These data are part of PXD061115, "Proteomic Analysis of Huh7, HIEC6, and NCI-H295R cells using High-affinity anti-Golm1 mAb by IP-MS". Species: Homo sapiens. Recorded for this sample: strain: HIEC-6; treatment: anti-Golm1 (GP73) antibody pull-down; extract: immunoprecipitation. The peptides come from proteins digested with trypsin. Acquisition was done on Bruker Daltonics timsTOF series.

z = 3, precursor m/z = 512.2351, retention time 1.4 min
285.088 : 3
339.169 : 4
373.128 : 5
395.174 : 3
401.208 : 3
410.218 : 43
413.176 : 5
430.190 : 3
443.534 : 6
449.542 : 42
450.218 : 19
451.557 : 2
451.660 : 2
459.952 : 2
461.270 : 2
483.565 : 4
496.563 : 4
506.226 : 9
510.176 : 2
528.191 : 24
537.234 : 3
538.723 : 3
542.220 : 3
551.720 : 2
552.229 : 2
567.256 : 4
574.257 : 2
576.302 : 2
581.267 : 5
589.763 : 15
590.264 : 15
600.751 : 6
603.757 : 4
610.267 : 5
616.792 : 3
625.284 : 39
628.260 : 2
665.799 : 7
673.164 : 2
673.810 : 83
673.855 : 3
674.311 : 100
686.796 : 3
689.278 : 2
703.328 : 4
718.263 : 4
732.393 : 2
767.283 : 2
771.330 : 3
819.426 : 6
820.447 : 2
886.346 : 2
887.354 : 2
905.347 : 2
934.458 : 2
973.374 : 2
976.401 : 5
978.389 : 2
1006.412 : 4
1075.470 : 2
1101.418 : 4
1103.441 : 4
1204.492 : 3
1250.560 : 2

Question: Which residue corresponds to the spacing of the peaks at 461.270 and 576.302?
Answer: A residue mass of 115.027, that of aspartate (D), matches the observed gap of 115.032.

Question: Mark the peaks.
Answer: 674.311 [y12(2+) 13C], 673.810 [y12(2+)], 410.218 [y7(2+)], 449.542 [y12(3+)], 625.284 [y11(2+)], 528.191 [internal PAEDD], 589.763 [y10(2+)], 590.264 [y10(2+) 13C], 506.226 [precursor-H2O(3+)], 819.426 [y7], 339.169 [b4-H2O], 430.190 [internal DSQV], 401.208 [y7-H2O(2+)], 461.270 [y4], 576.302 [y5], 732.393 [y6], 934.458 [y8]

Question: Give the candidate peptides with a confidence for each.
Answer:
1. STPAEDDSRDSQVK	secure